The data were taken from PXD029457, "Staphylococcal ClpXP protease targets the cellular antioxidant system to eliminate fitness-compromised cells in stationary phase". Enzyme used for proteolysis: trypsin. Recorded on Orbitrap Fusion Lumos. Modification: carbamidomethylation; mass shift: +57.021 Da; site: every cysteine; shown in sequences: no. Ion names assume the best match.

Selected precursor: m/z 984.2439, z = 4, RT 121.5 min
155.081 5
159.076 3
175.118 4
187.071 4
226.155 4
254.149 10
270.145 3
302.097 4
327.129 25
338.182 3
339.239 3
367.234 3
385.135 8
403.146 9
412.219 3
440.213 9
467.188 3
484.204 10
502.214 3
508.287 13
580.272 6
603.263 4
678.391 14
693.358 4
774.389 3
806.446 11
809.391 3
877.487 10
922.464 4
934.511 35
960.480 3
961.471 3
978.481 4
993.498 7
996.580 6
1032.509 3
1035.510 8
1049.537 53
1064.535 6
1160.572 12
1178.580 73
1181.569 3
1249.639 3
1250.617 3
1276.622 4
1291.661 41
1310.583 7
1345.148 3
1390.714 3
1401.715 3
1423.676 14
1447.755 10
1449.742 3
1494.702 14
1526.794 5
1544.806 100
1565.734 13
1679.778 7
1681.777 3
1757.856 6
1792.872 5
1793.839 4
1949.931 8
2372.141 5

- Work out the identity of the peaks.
  1544.806,y15
1178.580,y11
1049.537,y10
1291.661,y12
934.511,y9
327.129,PND internal
1423.676,b14
1494.702,b15
678.391,y6
1565.734,b16
508.287,y4
1160.572,y11-H2O
806.446,y7
1447.755,y14
877.487,y8
484.204,b5-H2O
254.149,PGV internal
403.146,b4
440.213,PNDL internal
385.135,b4-H2O
1310.583,b13
1679.778,b17
1792.872,b18
2372.141,b24-H2O
1526.794,y15-H2O
155.081,PG internal
302.097,b3
187.071,b2
175.118,y1
603.263,b6
502.214,b5
1390.714,y13
338.182,y2
159.076,a2
1032.509,y10-NH3
367.234,LPGV internal

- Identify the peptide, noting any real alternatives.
  1. DADTVTVDGVHAELAANIGTPNDLPGVIEN[Deamidated]GAQGIGLYR (confidence 99%)

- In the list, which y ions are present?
  y1, y2, y4, y6, y7, y8, y9, y10, y11, y12, y13, y14 and y15.